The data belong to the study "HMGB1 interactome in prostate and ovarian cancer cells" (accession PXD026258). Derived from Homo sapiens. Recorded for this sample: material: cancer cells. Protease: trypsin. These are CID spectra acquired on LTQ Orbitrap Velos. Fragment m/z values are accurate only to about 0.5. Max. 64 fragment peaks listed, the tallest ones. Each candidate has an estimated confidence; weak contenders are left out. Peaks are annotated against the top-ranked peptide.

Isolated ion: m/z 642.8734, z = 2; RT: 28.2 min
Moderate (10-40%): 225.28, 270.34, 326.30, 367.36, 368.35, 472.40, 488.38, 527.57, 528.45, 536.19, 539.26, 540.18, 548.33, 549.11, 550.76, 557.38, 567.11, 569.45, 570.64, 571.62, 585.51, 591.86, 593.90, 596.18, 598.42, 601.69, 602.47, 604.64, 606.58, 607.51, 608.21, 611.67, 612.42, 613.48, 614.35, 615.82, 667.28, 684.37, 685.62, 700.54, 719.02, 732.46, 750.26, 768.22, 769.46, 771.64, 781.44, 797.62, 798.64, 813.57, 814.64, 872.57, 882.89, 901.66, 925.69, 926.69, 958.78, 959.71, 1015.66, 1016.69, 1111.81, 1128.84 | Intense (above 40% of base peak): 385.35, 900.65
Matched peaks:
488.38,y4
700.54,y6
813.57,y7
900.65,y8
1015.66,y9
1128.84,y10
270.34,b2
385.35,b3
472.40,b4
585.51,b5
684.37,b6
797.62,b7
925.69,b8
367.36,b3-H2O
368.35,b3-NH3
798.64,b7 isotope
901.66,y8 isotope
926.69,b8 isotope
1016.69,y9 isotope
Peptide: RLDSIVIQQGR (99%)
Formula: C54H97N19O17 | Theoretical neutral mass: 1283.7310 Da | Mass error: +1.0 ppm | Share of listed intensity explained: 41% | Backbone bonds with an ion: 8 of 10 | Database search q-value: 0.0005 | Neutral mass: 1283.732 Da | Order not fixed by the main ion series: Q9-R11